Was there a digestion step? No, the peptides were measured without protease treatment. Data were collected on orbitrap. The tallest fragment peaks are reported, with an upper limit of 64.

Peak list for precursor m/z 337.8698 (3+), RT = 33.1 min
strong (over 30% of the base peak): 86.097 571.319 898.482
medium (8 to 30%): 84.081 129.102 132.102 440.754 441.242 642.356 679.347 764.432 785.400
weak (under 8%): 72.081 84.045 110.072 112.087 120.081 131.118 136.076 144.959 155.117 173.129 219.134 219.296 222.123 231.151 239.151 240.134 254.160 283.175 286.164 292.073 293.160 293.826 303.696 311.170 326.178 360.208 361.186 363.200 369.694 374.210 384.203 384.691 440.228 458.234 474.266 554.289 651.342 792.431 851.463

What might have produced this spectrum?
IQKAPGERL, probability 99%

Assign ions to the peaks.
- 132.102: y(1)+
- 474.266: y(4)+
- 571.319: y(5)+
- 286.164: y(5)++
- 642.356: y(6)+
- 440.754: b(8)++
- 554.289: y(5)-NH3+
- 441.242: y(8)-NH3++
- 84.045: imm E-H2O
- 84.081: imm K-NH3
- 86.097: imm L/I
- 112.087: imm R-NH3

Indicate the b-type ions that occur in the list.
b8.